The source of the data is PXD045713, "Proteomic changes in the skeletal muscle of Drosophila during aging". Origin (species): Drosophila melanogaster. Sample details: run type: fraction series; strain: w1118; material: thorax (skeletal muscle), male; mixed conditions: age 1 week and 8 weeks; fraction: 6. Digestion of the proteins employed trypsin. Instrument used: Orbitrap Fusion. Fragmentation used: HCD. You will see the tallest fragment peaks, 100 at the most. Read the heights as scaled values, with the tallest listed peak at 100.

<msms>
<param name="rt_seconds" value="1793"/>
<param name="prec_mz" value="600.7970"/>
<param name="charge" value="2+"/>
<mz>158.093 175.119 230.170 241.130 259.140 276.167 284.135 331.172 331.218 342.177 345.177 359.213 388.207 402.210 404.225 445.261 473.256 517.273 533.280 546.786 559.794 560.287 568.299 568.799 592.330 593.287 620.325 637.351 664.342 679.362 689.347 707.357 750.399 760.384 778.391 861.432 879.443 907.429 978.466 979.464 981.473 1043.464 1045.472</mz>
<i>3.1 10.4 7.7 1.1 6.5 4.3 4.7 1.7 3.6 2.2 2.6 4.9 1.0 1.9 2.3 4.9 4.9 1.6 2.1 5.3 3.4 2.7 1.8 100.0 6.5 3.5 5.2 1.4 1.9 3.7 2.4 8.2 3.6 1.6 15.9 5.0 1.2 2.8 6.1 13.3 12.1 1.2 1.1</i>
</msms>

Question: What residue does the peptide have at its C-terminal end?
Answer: R, arginine.

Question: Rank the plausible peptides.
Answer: [TMT6plex]-ENFSAM[Oxidation]TR
Confidence: almost certain, 99%

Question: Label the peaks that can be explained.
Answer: 158.09 is y1-NH3; 175.12 is y1; 230.17 is tag ion; 259.14 is y2-NH3; 276.17 is y2; 331.22 is a1; 359.21 is b1; 445.26 is a2; 473.26 is b2; 517.27 is y5-CH4SO; 568.80 is parent-CH4SO^2; 592.33 is a3; 620.33 is b3; 664.34 is y6-CH4SO; 679.36 is a4; 689.35 is b4-H2O; 707.36 is b4; 750.40 is a5; 760.38 is b5-H2O; 778.39 is b5; 861.43 is b6-CH4SO

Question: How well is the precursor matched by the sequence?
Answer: theoretical_mz=600.7977; error=-1.1 ppm.